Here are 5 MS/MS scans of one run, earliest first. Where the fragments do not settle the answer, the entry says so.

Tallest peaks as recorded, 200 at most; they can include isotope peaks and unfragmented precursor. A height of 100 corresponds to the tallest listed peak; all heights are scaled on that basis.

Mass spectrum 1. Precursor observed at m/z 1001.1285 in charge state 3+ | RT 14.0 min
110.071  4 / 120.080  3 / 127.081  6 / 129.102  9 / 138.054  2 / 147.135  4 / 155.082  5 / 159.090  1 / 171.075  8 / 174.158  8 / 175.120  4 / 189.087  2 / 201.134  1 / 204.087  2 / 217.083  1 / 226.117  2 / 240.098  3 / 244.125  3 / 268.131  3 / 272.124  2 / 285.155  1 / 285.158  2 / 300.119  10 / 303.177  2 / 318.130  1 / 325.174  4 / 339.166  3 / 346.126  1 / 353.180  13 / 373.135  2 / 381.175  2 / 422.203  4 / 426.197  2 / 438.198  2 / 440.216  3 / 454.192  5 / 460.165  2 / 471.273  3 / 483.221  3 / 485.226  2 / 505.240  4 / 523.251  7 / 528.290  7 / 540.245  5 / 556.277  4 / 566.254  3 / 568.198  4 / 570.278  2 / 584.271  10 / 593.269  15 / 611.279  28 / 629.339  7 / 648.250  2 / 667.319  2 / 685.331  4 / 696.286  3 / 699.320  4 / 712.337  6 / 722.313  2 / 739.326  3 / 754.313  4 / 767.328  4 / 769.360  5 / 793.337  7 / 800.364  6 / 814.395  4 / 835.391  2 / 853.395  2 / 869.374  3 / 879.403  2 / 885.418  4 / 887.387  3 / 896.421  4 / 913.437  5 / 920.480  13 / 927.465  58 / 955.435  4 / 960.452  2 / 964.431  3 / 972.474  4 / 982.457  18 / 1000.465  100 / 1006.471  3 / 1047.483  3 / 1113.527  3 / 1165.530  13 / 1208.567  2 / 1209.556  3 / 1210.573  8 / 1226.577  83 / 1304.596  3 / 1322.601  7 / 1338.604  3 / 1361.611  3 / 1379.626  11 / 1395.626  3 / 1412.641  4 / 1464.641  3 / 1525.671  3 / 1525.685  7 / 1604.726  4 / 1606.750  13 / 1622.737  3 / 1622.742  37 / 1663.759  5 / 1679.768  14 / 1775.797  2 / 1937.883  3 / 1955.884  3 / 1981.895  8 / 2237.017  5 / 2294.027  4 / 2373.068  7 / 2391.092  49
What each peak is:
mz,ion
175.120,y_1 +R
303.177,y_3 +GA
471.273,y_5 +PA
528.290,y_6 +G
629.339,y_7 +T
927.465,y_10 +P[Oxidation]GQ
1113.527,y_12 +GE
1226.577,y_13 +P[Oxidation]
1412.641,y_15 +GE
1525.685,y_16 +P[Oxidation]
1622.742,y_17 +P
1679.768,y_18 +G
1006.471,y_21(2+) +GFQ
2237.017,y_23 +PQ
2294.027,y_24 +G
2391.092,y_25 +P
155.082,b_2 +GP
268.131,b_3 +P[Oxidation]
483.221,b_6 +GAS
540.245,b_7 +G
611.279,b_8 +A
1047.483,b_13
1322.601,b_15 +FQ
1379.626,b_16 +G
1775.797,b_20
2373.068,b_26
1208.567,y_13-H2O
1209.556,y_13-NH3
1338.604,y_14-NH3
1395.626,y_15-NH3
1604.726,y_17-H2O
1937.883,y_20-NH3
593.269,b_8-H2O
1304.596,b_15-H2O
1361.611,b_16-H2O
171.075,internal-P[Oxidation]G
226.117,internal-PQ
300.119,internal-P[Oxidation]GE
339.166,internal-PP[Oxidation]GA
426.197,internal-PP[Oxidation]GAS
120.080,imm F
Likeliest peptide: GPP[Oxidation]GASGAPGPQGFQGPP[Oxidation]GEP[Oxidation]GEP[Oxidation]GQTGPAGAR, 70%; alternatively none of these, 30%

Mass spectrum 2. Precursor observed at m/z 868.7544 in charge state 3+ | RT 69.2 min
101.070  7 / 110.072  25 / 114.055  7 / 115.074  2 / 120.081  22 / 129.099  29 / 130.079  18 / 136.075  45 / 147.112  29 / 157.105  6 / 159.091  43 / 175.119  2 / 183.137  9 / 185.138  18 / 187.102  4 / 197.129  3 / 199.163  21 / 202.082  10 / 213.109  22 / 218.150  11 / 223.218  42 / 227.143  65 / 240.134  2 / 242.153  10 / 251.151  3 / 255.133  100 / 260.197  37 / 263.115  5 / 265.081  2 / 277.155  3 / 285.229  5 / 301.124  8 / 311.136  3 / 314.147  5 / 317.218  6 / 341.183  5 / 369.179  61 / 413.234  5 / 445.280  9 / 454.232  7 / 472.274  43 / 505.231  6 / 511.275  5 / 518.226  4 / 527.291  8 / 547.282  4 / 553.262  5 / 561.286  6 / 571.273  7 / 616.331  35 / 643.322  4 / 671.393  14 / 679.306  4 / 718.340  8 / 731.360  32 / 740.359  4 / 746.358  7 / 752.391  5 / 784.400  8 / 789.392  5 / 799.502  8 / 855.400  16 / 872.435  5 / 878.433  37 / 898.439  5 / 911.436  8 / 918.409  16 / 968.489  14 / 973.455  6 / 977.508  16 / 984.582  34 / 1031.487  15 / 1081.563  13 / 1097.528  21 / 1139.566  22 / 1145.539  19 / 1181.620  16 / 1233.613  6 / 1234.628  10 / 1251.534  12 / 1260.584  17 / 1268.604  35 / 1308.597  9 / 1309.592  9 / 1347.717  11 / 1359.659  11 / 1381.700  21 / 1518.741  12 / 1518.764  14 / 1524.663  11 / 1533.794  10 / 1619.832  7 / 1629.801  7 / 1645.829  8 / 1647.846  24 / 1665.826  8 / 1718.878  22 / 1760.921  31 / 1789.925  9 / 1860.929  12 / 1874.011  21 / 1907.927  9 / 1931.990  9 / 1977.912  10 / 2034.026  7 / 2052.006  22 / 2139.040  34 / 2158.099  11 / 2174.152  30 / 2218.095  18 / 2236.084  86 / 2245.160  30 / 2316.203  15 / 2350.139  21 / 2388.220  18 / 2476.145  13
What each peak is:
mz,ion
147.112,y_1 +K
260.197,y_2 +I
472.274,y_4 +PD
616.331,y_6 +GS
1139.566,y_10
1268.604,y_11 +E
1381.700,y_12 +L
1518.764,y_13 +H
1665.826,y_14 +F
2052.006,y_18
2139.040,y_19 +S
2236.084,y_20 +P
2350.139,y_21 +N
255.133,b_2 +[Delta:H(2)C(2)]-LD
369.179,b_3 +N
553.262,b_5 +PS
561.286,y_10-H2O(2+)
2218.095,y_20-H2O
679.306,b_7-H2O
341.183,a_3
251.151,internal-HL
571.273,internal-PSGSLE
110.072,imm H
120.081,imm F
136.075,imm Y
Likeliest peptide: [Delta:H(2)C(2)]-LDNPSGSLEFHLEYVFNGSPDIK, 90%
Theoretical neutral mass: 2603.2544 Da

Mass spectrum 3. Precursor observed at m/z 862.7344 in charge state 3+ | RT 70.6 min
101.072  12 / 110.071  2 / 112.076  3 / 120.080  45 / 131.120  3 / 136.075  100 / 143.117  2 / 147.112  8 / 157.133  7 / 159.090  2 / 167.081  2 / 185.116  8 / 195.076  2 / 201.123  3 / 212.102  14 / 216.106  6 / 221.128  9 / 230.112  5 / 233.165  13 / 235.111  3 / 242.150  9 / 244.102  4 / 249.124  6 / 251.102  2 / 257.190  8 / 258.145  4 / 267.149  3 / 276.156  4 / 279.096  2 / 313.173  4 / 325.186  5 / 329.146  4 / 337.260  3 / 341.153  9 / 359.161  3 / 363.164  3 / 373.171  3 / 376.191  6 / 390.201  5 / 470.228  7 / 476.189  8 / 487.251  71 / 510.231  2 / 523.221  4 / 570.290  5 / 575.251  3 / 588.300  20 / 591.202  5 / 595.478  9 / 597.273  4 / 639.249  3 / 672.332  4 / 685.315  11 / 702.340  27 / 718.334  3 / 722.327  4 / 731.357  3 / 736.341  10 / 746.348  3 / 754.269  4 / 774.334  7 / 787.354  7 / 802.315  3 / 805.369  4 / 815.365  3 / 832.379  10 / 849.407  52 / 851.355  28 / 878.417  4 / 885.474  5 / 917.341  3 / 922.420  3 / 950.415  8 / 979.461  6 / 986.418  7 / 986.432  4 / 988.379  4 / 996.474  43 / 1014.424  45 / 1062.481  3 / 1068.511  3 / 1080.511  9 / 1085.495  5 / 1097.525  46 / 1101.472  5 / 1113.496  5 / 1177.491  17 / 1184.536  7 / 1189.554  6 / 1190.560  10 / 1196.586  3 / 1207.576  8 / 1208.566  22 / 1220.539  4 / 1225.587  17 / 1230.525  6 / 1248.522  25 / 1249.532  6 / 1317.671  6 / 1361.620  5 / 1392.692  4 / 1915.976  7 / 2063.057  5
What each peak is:
mz,ion
147.112,y_1 +K
276.156,y_2 +E
390.201,y_3 +N
487.251,y_4 +P
588.300,y_5 +T
702.340,y_6 +N
849.407,y_7 +F
996.474,y_8 +F
1097.525,y_9 +T
1225.587,y_10 +Q
376.191,b_3 +FLD
523.221,b_4 +M[Oxidation]
736.341,b_6 +GK[Formyl]
851.355,b_7 +D
1014.424,b_8 +Y
1177.491,b_9 +Y
1248.522,b_10 +A
1361.620,b_11 +L
1220.539,b_20(2+)
258.145,y_2-H2O
373.171,y_3-NH3
470.228,y_4-NH3
570.290,y_5-H2O
685.315,y_6-NH3
832.379,y_7-NH3
979.461,y_8-NH3
1080.511,y_9-NH3
1207.576,y_10-H2O
1208.566,y_10-NH3
1392.692,y_12-NH3
672.332,b_6-CH4SO
718.334,b_6-H2O
1113.496,b_9-CH4SO
1230.525,b_10-H2O
787.354,b_13-NH3(2+)
233.165,a_2
986.432,a_8
212.102,internal-PN
221.128,internal-TF-CO
230.112,internal-QT
242.150,internal-LQ
249.124,internal-TF
251.102,internal-DY-CO
279.096,internal-DY
329.146,internal-GK[Formyl]D
363.164,internal-FNT
510.231,internal-TFFN
101.072,imm Q
120.080,imm F
136.075,imm Y
1249.532,b_10 13C
Likeliest peptide: FLDM[Oxidation]GK[Formyl]DYYALQTFFNTPNEK, 90%
Theoretical neutral mass: 2585.1784 Da

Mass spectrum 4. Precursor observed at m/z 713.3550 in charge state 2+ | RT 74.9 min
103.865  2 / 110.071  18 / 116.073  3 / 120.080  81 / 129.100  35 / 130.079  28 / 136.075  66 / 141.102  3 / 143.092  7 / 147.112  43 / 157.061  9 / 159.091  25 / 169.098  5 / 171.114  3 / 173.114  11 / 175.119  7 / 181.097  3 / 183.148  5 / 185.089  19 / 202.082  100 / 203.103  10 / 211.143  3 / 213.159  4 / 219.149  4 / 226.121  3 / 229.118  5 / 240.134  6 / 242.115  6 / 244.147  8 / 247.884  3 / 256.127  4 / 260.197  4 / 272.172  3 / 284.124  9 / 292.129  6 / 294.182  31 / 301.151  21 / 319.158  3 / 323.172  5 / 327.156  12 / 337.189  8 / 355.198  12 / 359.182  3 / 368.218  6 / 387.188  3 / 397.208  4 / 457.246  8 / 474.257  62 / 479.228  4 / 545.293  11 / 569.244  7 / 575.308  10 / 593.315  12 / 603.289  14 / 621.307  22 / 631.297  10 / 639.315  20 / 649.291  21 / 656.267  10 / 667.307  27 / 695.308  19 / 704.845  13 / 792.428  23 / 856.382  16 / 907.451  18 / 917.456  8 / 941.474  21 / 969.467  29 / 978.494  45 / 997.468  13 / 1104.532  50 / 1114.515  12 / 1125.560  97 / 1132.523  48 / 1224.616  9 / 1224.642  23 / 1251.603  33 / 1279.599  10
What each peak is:
mz,ion
147.112,y_1 +K
294.182,y_2 +F
457.246,y_3 +Y
907.451,y_7
978.494,y_8 +A
1125.560,y_9 +F
1224.616,y_10 +V
202.082,b_2 +SN
301.151,b_3 +V
656.267,b_6 +FAD[Cation:Na]
856.382,b_8 +LS
969.467,b_9 +L
1132.523,b_10 +Y
1279.599,b_11 +F
284.124,b_3-NH3
1114.515,b_10-H2O
941.474,a_9
1104.532,a_10
1251.603,a_11
704.845,p-NH3(2+)
120.080,imm F
136.075,imm Y
Likeliest peptide: SNVFADLSLYFK and a sodium ion in place of a proton (+21.982 Da), position not fixed by the fragments, 90%

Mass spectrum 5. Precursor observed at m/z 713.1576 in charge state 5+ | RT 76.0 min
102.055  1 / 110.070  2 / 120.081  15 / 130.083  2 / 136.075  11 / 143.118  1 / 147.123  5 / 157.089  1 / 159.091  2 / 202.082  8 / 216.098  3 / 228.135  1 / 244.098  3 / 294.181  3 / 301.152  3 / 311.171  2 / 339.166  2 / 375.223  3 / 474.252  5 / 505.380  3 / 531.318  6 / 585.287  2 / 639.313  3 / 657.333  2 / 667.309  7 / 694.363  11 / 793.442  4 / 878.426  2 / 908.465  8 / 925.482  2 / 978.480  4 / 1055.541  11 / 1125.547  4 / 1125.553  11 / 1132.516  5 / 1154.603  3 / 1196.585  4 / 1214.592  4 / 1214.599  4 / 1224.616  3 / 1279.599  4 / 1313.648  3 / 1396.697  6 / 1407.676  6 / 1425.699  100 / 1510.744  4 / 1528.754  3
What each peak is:
mz,ion
375.223,y_3 +IDK
531.318,y_5 +GV
694.363,y_6 +Y
793.442,y_7 +V
908.465,y_8 +D
1055.541,y_9 +F
1154.603,y_10 +V
1214.592,b_10
1313.648,b_11 +V
657.333,b_11(2+)
1528.754,b_13 +TN
339.166,b_3-H2O
1125.547,b_9-H2O
1196.585,b_10-H2O
1396.697,b_12-H2O
1510.744,b_13-H2O
102.055,a_1
216.098,a_2
301.152,internal-VSN
311.171,internal-NPV
110.070,imm H
120.081,imm F
136.075,imm Y
Likeliest peptide: ENLFFNHQLAVTNPVSNYTTNVFDVYGVIDK with an M+3 precursor, 75%; alternatively ENLFFNHQLAVTNPVSN[Deamidated]YTTNVFDVYGVIDK with an M+2 precursor, 5%; alternatively ENLFFNHQLAVTNPVSNYTTN[Deamidated]VFDVYGVIDK with an M+2 precursor, 5%

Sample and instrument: Protease for the digest: trypsin.